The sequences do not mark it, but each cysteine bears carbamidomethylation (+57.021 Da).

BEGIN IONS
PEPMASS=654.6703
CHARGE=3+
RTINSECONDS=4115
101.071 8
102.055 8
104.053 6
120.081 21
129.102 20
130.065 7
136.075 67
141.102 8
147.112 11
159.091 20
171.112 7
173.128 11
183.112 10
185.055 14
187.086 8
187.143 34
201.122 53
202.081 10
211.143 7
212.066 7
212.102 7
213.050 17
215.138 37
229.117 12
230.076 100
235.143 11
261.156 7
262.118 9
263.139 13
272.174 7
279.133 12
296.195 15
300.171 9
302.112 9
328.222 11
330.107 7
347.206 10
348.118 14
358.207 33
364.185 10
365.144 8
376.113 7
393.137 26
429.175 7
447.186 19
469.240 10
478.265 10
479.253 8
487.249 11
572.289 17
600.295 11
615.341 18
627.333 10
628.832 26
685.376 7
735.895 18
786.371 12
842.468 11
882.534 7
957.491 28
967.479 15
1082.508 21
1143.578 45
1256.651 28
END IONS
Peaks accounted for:
- Q immonium, 101.07
- M immonium, 104.05
- Y immonium, 136.08
- W immonium, 159.09
- internal-VT-28, 173.13
- internal-VT-18, 183.11
- internal-TI-28, 187.14
- internal-VT, 201.12
- a2, 202.08
- internal-IP, 211.14
- b2-18, 212.07
- b2-17, 213.05
- internal-TI, 215.14
- b2, 230.08
- internal-YV-28, 235.14
- internal-YV, 263.14
- internal-IW-28, 272.17
- internal-IW, 300.17
- internal-TII, 328.22
- internal-YVT, 364.19
- a3, 365.14
- b3-17, 376.11
- b3, 393.14
- y8^2, 479.25
- y9^2, 572.29
- y10^2, 628.83
- y11^2, 685.38
- y12^2, 735.90
- y8, 957.49
- y9, 1143.58
- y10, 1256.65
Assignment: DNYVTIIWNNIPQAMR[+14.0157], probability 30%; or something unlisted, probability 70%
Measured neutral mass: 1960.989 Da

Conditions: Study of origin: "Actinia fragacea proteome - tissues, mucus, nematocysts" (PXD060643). The sample derives from Actinia fragacea. Experimental condition: extract: SDT buffer protein extract, trypsin digest. Digested with trypsin. Run on Q Exactive HF.